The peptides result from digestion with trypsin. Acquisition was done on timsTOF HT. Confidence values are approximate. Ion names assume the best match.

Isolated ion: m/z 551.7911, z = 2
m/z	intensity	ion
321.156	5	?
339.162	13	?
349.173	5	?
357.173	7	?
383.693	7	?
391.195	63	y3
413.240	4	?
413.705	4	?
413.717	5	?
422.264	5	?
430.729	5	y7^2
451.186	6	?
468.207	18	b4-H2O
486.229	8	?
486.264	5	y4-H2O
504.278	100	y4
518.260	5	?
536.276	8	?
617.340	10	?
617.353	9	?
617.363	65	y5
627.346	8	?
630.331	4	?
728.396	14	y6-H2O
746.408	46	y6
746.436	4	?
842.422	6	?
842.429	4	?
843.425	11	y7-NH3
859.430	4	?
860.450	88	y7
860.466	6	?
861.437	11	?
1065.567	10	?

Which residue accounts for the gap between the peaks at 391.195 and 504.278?
A gap of 113.083 fits leucine or isoleucine (L/I), residue mass 113.084.

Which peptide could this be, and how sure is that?
ELNELLTDR
ID confidence: near certain

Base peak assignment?
The peak at m/z 504.278 is assigned to y4, which represents the last 4 residues (LTDR), charge 1+.

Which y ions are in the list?
y3, y4, y5, y6 and y7.